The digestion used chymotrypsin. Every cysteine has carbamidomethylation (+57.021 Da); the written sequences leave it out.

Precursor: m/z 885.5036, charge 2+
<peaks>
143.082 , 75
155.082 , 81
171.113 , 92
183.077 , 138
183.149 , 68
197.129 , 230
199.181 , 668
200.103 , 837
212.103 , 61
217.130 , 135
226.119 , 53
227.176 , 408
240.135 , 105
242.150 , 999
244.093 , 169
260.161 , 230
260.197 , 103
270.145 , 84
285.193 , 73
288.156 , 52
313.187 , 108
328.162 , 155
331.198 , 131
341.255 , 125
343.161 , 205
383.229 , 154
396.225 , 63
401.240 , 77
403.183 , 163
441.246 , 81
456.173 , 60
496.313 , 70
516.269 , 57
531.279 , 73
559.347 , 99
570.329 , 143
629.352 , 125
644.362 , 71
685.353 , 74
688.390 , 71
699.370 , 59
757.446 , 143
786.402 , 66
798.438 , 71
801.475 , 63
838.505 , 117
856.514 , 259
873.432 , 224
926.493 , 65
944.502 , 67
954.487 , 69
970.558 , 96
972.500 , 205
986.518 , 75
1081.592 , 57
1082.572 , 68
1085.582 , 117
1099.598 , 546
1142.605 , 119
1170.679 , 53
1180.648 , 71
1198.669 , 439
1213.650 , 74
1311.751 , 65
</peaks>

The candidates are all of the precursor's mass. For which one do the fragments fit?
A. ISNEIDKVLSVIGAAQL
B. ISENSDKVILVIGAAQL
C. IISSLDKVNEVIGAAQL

Choice C (IISSLDKVNEVIGAAQL). Matched b and y fragment ions: 5 for A, 7 for B and 11 for C.

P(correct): 99%
Assignments: y2 at 260.161 | y3 at 331.198 | b2 at 227.176 | b4 at 401.240 | b6 at 629.352 | b7 at 757.446 | b8 at 856.514 | b9 at 970.558 | b10 at 1099.598 | b11 at 1198.669 | b12 at 1311.751 | y2-H2O at 242.150 | y3-H2O at 313.187 | b4-H2O at 383.229 | b5-H2O at 496.313 | b8-H2O at 838.505 | b10-H2O at 1081.592 | b10-NH3 at 1082.572 | b11-H2O at 1180.648 | a2 at 199.181 | a11 at 1170.679 | int(GAA) at 200.103 | int(ISS-H2O) at 270.145 | int(ISS) at 288.156 | int(GAAQ) at 328.162 | int(VNE) at 343.161 | int(SSLD) at 403.183